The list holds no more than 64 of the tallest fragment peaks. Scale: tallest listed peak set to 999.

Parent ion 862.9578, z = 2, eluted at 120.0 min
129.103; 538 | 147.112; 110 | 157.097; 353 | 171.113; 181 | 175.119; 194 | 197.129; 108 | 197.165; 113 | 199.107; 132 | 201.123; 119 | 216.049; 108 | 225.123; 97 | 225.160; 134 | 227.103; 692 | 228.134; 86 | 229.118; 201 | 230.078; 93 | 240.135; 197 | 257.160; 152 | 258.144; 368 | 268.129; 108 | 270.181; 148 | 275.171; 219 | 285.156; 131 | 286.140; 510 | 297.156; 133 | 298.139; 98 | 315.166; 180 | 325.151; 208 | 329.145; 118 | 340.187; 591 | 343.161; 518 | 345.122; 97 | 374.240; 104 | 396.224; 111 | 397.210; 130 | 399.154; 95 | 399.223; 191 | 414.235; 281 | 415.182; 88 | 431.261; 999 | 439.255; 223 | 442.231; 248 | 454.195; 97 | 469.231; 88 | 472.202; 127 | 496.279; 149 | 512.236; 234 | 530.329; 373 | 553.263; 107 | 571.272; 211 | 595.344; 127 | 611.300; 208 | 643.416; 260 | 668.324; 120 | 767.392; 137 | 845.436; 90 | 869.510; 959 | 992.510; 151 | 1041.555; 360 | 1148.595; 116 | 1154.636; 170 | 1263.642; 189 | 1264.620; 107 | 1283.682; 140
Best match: GDLGVEIGDPELVGVQK, 99%
Mods: none
Elemental formula: C75H125N19O27
Calculated monoisotopic mass: 1723.8992 Da
Precursor error: +1.1 ppm
Share of listed intensity explained: 76%
Bond coverage: 12 of 16
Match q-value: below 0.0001
Protein: Pyruvate kinase (pykA, B4EVU2)
Location: 251-267
Organism: Proteus mirabilis
Order not shown by the fragments: G1-L3, G8-D9, P10-E11
Ions assigned: 129.103 (y1-H2O), 147.112 (y1), 157.097 (int GV), 171.113 (int LG), 199.107 (int PE-CO), 201.123 (int DL-CO), 227.103 (int PE), 228.134 (int VQ), 229.118 (int DL), 257.160 (y2-H2O), 258.144 (a3), 268.129 (b3-H2O), 270.181 (int LGV), 275.171 (y2), 285.156 (int GVQ), 286.140 (b3), 315.166 (a4), 325.151 (b4-H2O), 340.187 (int PEL), 343.161 (b4), 374.240 (y3), 399.154 (int GDPE), 399.223 (int LGVE), 414.235 (y4-NH3), 415.182 (int EIGD), 431.261 (y4), 439.255 (int PELV), 442.231 (b5), 496.279 (int PELVG), 530.329 (y5), 553.263 (b6-H2O), 571.272 (b6), 595.344 (int PELVGV), 643.416 (y6), 869.510 (y8), 1041.555 (y10), 1154.636 (y11), 1283.682 (y12)

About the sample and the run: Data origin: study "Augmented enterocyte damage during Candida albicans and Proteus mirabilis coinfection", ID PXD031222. The study's record names Candida albicans and Proteus mirabilis HI4320. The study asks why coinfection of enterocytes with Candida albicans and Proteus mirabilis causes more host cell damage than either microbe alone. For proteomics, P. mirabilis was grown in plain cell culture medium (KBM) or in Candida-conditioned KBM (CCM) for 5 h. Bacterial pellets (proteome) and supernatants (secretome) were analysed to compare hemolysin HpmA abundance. Experimental condition: strain: HI4320; medium: KBM cell culture medium; treatment: none (unconditioned medium); time: 5 h. Digestion enzyme: trypsin. Mass spectrometer: Q Exactive HF.